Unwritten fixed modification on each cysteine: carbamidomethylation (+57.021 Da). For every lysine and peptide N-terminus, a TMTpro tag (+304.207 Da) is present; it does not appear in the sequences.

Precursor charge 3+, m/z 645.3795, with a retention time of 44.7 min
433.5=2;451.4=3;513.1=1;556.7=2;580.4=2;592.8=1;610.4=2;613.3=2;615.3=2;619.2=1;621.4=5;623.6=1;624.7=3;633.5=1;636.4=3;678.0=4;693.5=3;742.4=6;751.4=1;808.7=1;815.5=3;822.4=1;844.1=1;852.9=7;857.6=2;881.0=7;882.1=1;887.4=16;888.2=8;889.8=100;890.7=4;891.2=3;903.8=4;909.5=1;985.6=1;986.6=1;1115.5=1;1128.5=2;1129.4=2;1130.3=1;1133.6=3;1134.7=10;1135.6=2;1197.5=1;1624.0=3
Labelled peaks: y1+ (451.4), b5++ (621.4), b6++ (678.0), y3+ (693.5), b7++ (742.4), y4+ (822.4), y5+ (909.5)
Peptide matches:
#1 KQCSELEK, 0.90
Modifications: only the fixed ones | Molecular formula: C65[13C]21H147N15[15N]6O25S | Calculated mass: 1933.1124 Da | Mass error: +2.2 ppm | Bond coverage: 5 of 7 | Protein's organism: Mus musculus | Order not shown by the fragments: K1-C3

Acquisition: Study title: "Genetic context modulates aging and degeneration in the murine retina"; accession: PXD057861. The analysed material came from Mus musculus. Enzyme used for proteolysis: trypsin. Instrument: Orbitrap Eclipse, CID. Fragment tolerance: 0.5 m/z.